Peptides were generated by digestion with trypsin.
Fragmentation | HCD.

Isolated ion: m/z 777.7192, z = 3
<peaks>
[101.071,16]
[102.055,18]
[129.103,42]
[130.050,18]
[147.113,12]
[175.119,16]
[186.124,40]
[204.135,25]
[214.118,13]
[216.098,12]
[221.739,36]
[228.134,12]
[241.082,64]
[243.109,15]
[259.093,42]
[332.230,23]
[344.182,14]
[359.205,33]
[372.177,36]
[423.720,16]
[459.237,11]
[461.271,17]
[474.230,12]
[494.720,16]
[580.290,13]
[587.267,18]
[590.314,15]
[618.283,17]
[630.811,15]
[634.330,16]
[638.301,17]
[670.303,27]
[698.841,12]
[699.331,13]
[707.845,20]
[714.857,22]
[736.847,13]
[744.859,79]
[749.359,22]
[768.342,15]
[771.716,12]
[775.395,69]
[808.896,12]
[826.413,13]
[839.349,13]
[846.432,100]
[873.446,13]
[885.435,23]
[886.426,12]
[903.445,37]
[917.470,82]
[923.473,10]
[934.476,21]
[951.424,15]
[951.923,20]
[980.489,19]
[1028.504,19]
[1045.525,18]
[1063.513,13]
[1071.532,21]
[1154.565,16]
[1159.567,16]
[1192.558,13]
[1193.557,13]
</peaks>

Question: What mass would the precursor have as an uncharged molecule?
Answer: First m/z − 1.00728, then × 3: 2330.136 Da.

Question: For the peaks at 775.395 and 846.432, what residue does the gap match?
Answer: Gap: 71.037 | Match: alanine (A) | Residue mass: 71.037

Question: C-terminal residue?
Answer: K (lysine).

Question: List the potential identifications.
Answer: (ac)-SELNTKTSPATNQAAGQEEKGK (almost certain)

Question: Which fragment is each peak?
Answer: Imm-Q 101.071, a1 102.055, y1-H2O 129.103, b1 130.050, y1 147.113, y2-H2O 186.124, y2 204.135, NT internal 216.098, LN internal 228.134, b2-H2O 241.082, NQ internal 243.109, b2 259.093, y3 332.230, a3 344.182, b3 372.177, y8 2+ 423.720, y9 2+ 459.237, y4 461.271, y11 2+ 580.290, b5 587.267, y5 590.314, y12 2+ 630.811, b13-H2O 2+ 698.841, b13-NH3 2+ 699.331, b13 2+ 707.845, y14 2+ 714.857, prec-H2O 3+ 771.716, y7 775.395, y16 2+ 808.896, y8 846.432, b8-H2O 885.435, b8 903.445, y9 917.470, y18 2+ 923.473, y19 2+ 980.489, y10-NH3 1028.504, y10 1045.525, b10 1071.532, b11-H2O 1154.565, y11 1159.567
Likely co-fragmented peptide: NVM(ox)EEGKDFQPSR, 2+, precursor 776.86. Ions: y1 175.119, b2 214.118, y3 359.205, y5 634.330, y6 749.359, y8 934.476, y9 1063.513, y10 1192.558